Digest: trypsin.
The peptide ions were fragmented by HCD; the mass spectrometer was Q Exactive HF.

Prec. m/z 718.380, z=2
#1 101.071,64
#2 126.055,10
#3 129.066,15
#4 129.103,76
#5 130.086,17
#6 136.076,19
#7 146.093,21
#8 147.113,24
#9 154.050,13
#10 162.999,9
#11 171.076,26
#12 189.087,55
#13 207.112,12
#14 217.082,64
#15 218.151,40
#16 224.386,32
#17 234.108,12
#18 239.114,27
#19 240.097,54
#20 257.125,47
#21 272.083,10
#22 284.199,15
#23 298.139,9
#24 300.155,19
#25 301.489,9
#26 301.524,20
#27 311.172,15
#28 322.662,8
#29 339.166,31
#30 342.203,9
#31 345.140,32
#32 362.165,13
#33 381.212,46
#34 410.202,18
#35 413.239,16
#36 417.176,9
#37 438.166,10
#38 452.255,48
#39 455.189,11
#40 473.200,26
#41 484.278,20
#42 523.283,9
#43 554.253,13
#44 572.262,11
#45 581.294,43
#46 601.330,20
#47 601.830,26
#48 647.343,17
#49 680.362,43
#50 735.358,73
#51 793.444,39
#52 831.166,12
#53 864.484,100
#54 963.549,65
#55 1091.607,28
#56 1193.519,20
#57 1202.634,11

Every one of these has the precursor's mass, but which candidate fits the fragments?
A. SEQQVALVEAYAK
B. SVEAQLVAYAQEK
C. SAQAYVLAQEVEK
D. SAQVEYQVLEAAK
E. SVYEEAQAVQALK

Option A: SEQQVALVEAYAK. The b and y ion matches total 14 for A, 1 for B, 1 for C, 2 for D and 1 for E.

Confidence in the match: firm, 99%
Fragment assignments: 101.071 (immonium Q) | 129.103 (y1-H2O) | 130.086 (y1-NH3) | 136.076 (immonium Y) | 147.113 (y1) | 189.087 (a2) | 217.082 (b2) | 218.151 (y2) | 257.125 (QQ internal) | 284.199 (VAL internal) | 300.155 (VEA internal) | 342.203 (LVE internal) | 345.140 (b3) | 381.212 (y3) | 413.239 (ALVE internal) | 452.255 (y4) | 455.189 (b4-H2O) | 473.200 (b4) | 554.253 (b5-H2O) | 572.262 (b5) | 581.294 (y5) | 601.330 (y11-H2O²⁺) | 601.830 (y11-NH3²⁺) | 680.362 (y6) | 793.444 (y7) | 864.484 (y8) | 963.549 (y9) | 1091.607 (y10) | 1202.634 (y11-NH3)